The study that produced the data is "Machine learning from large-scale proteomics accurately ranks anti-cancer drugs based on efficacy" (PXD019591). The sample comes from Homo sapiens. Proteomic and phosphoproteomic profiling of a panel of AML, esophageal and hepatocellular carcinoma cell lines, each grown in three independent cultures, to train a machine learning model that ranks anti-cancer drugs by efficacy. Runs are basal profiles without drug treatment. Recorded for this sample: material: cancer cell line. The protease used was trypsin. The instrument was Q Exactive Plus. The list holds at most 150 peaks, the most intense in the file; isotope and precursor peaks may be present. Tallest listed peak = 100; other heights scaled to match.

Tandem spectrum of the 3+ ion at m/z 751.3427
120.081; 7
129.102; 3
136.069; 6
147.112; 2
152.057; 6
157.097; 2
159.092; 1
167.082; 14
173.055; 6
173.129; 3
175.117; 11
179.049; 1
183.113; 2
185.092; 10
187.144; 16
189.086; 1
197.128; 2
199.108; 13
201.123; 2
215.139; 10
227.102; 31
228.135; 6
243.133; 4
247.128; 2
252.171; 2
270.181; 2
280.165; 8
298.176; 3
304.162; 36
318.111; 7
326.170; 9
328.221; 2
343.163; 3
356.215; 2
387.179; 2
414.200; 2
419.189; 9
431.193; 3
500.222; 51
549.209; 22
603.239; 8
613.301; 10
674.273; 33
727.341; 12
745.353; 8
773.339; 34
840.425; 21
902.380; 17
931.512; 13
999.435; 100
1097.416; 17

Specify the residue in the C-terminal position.
Arginine, R.

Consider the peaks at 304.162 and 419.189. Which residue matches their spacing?
With a residue mass of 115.027, aspartate (D) matches the gap of 115.027.

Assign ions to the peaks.
- 175.12: y1
- 304.16: y2
- 419.19: y3
- 1097.42: y9
- 549.21: y9^2
- 318.11: b3
- 431.19: b4
- 745.35: b7
- 603.24: y5-H3PO4
- 674.27: y6-H3PO4
- 773.34: y7-H3PO4
- 387.18: y7-H3PO4^2
- 902.38: y8-H3PO4
- 999.44: y9-H3PO4
- 500.22: y9-H3PO4^2
- 727.34: b7-H2O
- 840.43: b8-H2O
- 157.10: int. PS-CO
- 167.08: int. PS-H2O
- 173.13: int. LS-CO
- 183.11: int. LS-H2O
- 185.09: int. PS
- 199.11: int. PE-CO
- 201.12: int. LS
- 227.10: int. PE
- 228.14: int. LN
- 280.17: int. SLP-H2O
- 298.18: int. SLP
- 326.17: int. PEV
- 343.16: int. DLN
- 414.20: int. ADLN

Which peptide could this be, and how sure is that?
  MADLNLSLPSIPEVAS[Phospho]DDER 99%

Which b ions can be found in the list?
b3, b4 and b7.

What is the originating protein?
Rab11 family-interacting protein 1 (RAB11FIP1, Q6WKZ4), residues 952 to 971.

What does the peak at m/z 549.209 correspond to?
The peak at m/z 549.209 comes from y9^2, that is, the last 9 residues (PEVASDDER), charge 2+.

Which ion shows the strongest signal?
The peak at m/z 999.435 is y9-H3PO4: the last 9 residues (PEVASDDER), charge 1+ after loss of phosphoric acid.